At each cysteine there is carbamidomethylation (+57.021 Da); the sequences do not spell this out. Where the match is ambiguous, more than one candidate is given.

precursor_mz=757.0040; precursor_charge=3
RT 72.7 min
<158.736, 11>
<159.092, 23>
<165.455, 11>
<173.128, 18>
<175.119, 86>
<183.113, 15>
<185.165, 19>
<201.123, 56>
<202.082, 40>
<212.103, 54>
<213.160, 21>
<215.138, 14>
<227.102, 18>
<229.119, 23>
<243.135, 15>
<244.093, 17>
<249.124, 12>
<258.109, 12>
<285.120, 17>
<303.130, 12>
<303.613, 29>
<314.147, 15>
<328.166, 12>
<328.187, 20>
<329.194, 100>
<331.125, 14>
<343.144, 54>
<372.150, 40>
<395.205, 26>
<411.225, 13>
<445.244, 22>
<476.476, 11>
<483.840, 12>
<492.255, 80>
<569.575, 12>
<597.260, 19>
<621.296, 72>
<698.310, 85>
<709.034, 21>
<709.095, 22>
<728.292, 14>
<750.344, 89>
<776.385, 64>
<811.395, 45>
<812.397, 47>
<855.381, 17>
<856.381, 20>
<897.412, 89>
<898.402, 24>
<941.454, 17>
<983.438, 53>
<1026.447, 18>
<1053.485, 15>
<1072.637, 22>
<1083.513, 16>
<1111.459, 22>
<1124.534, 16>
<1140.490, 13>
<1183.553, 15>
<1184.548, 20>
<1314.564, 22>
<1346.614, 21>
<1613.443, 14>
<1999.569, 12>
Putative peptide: VTQ(+0.98)DSLFYSSNEFEEYPGR (prob. 0.50); or VTQDSLFYSSNEFEEYPGR via the M+1 peak (prob. 0.50)
From protein: Prolyl endopeptidase FAP (FAP, Q12884); Residues: 403-421; Precursor neutral mass: 2267.990 Da
Fragment annotation (best match): 329.194: y3, 750.344: y6, 897.412: y7, 175.119: y1, 492.255: y4, 621.296: y5, 201.123: b2, 1314.564: y11, 1026.447: y8, 173.128: a2, 183.113: b2-H2O, 331.125: SNE internal, 1140.490: y9

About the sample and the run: Material from Homo sapiens was analysed. Experimental condition: strain: primary adipose-derived stem cells; medium: StemPro E8 serum- and albumin-free medium; time: 24 h preconditioning; method: nanoUPLC C18 reversed phase, Q Exactive Plus, positive mode, label-free. Peptides were generated by digestion with trypsin. Fragment ions were generated by HCD.